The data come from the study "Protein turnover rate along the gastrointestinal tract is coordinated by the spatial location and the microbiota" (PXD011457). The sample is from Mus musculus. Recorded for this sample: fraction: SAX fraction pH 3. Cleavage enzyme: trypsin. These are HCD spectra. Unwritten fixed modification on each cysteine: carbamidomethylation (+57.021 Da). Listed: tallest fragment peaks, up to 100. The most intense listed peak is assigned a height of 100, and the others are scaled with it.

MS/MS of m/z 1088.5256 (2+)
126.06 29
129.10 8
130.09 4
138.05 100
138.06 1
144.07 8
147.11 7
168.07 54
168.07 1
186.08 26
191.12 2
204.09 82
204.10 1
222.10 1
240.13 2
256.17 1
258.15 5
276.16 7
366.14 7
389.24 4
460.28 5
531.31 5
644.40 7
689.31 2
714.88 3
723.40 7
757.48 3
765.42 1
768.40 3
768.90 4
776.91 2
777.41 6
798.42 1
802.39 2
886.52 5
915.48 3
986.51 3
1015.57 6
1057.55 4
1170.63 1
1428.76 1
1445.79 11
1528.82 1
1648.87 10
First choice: N[Glycan:HexNAc2Hex2]STKEEILAALEK 0.90
PTMs: an N-glycan of composition HexNAc2Hex2 on N1; Elemental formula: C90H154N18O43; Monoisotopic mass: 2175.0417 Da; Explained intensity: 86%; Bonds covered: 9 of 12; Species: Mus musculus; Measured neutral mass: 2175.037 Da; Order not fixed by the main ion series: N1-K4
Labelled peaks:
147.11: y1
276.16: y2
389.24: y3
460.28: y4
531.31: y5
644.40: y6
757.48: y7
886.52: y8
1015.57: y9
689.31: b6
802.39: b7
915.48: b8
986.51: b9
1057.55: b10
1170.63: b11
129.10: y1-H2O
130.09: y1-NH3
258.15: y2-H2O
138.05: HexNAc fragment
144.07: HexNAc fragment
168.07: HexNAc-2H2O
186.08: HexNAc-H2O
204.09: HexNAc
366.14: HexHexNAc
723.40: Y0^2
1445.79: Y0
1648.87: Y1
256.17: int(LAA)